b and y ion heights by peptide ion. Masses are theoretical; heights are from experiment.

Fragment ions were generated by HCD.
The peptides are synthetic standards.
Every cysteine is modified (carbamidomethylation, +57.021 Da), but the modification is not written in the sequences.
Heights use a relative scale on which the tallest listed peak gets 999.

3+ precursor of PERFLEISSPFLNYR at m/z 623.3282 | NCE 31
175.119/50 [y1];
227.103/10 [b2];
322.182/40 [b5^2];
338.182/30 [y2];
356.692/10 [y5^2];
383.204/30 [b3];
386.703/390 [b6^2];
405.219/829 [y6^2];
443.245/150 [b7^2];
448.735/100 [y7^2];
452.225/180 [y3];
486.761/100 [b8^2];
530.272/70 [b4];
565.309/380 [y4];
578.803/10 [b10^2];
643.356/80 [b5];
712.378/380 [y5];
772.399/729 [b6];
809.430/999 [y6];
821.441/10 [y13^2];
885.483/190 [b7];
885.962/20 [y14^2];
896.462/240 [y7];
972.515/100 [b8];
983.495/280 [y8];
1059.547/160 [b9];
1096.579/30 [y9]

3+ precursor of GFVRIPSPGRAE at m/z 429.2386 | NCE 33
148.060/40 [y1];
205.097/80 [b2];
219.098/20 [y2];
230.637/60 [b4^2];
265.140/320 [y5^2];
287.179/10 [b5^2];
304.166/10 [b3];
335.705/50 [b6^2];
357.182/30 [y7^2];
375.199/10 [y3];
432.220/230 [y4];
460.267/310 [b4];
491.775/150 [y9^2];
529.273/999 [y5];
541.309/829 [y10^2];
573.351/210 [b5];
616.305/130 [y6];
713.358/130 [y7];
757.436/70 [b7];
826.442/30 [y8]

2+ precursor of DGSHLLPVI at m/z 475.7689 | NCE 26
132.102/639 [y1];
231.170/50 [y2];
312.161/70 [b6^2];
328.223/170 [y3];
360.687/779 [b7^2];
397.147/60 [b4];
410.222/50 [b8^2];
510.231/230 [b5];
623.315/999 [b6];
720.367/230 [b7];
819.436/749 [b8]

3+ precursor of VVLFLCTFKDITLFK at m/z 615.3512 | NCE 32
147.113/360 [y1];
199.144/470 [b2];
204.136/30 [y3^2];
294.181/240 [y2];
312.228/40 [b3];
407.265/50 [y3];
508.313/60 [y4];
621.397/50 [y5];
636.836/270 [y10^2];
693.378/380 [y11^2];
719.394/20 [b12^2];
766.913/579 [y12^2];
823.455/999 [y13^2];
833.459/30 [b7];
864.519/90 [y7];
872.989/150 [y14^2];
1011.587/110 [y8];
1112.635/110 [y9];
1272.666/140 [y10];
1385.750/50 [y11]

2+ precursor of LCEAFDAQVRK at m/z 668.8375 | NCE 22
147.113/70 [y1];
274.122/789 [b2];
303.214/140 [y2];
402.282/150 [y3];
403.165/400 [b3];
467.759/110 [y8^2];
474.202/410 [b4];
530.341/100 [y4];
532.280/330 [y9^2];
595.785/150 [b10^2];
601.378/689 [y5];
612.296/939 [y10^2];
621.270/90 [b5];
716.405/599 [y6];
736.297/330 [b6];
863.473/549 [y7];
934.510/599 [y8];
1034.461/100 [b9];
1063.553/999 [y9];
1190.562/140 [b10]

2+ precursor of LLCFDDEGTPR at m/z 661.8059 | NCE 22
227.175/240 [b2];
272.172/160 [y2];
373.219/30 [y3];
387.206/250 [b3];
430.241/80 [y4];
534.274/30 [b4];
548.722/999 [y9^2];
559.283/50 [y5];
605.264/170 [y10^2];
649.301/30 [b5];
674.310/70 [y6];
764.328/20 [b6];
789.337/200 [y7];
893.371/20 [b7];
936.406/370 [y8];
1051.440/50 [b9];
1096.436/559 [y9];
1209.521/20 [y10]

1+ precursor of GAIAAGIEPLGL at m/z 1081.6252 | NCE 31
132.102/20 [y1];
189.123/60 [y2];
242.150/160 [b3];
302.207/130 [y3];
313.187/260 [b4];
384.224/160 [b5];
399.260/999 [y4];
441.246/519 [b6];
528.303/190 [y5];
554.330/200 [b7];
683.372/160 [b8];
769.445/40 [y8];
780.425/40 [b9];
893.509/20 [b10];
950.531/40 [b11]

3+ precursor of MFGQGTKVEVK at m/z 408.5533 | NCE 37
147.113/999 [y1];
246.181/769 [y2];
279.116/20 [b2];
352.221/30 [y6^2];
375.224/200 [y3];
380.732/40 [y7^2];
473.272/160 [y9^2];
474.292/300 [y4];
546.806/40 [y10^2];
602.387/80 [y5];
703.435/70 [y6];
760.456/410 [y7];
888.515/20 [y8];
945.536/90 [y9]

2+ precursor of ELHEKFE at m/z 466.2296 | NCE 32
148.060/400 [y1];
243.134/20 [b2];
295.129/210 [y2];
319.169/20 [b5^2];
345.166/999 [y5^2];
380.193/210 [b3];
392.703/110 [b6^2];
401.708/170 [y6^2];
423.224/250 [y3];
509.235/110 [b4];
552.266/260 [y4];
637.330/60 [b5];
689.325/310 [y5];
784.399/30 [b6]

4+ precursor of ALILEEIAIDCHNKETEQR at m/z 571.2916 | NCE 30
175.119/50 [y1];
185.128/480 [b2];
298.213/180 [b3];
303.178/130 [y2];
401.184/20 [y9^3];
411.297/20 [b4];
432.220/20 [y3];
452.728/20 [y7^2];
477.221/50 [y11^3];
500.900/60 [y12^3];
521.257/60 [y8^2];
533.268/80 [y4];
538.595/40 [y13^3];
540.339/10 [b5];
581.609/20 [y14^3];
601.273/260 [y9^2];
624.623/50 [y15^3];
658.786/480 [y10^2];
662.310/170 [y5];
669.382/60 [b6];
700.013/30 [y17^3];
715.328/470 [y11^2];
750.847/999 [y12^2];
782.466/10 [b7];
790.405/40 [y6];
807.389/420 [y13^2];
871.910/480 [y14^2];
904.448/60 [y7];
936.431/539 [y15^2];
992.973/130 [y16^2];
1041.507/20 [y8];
1201.538/30 [y9];
1316.565/30 [y10]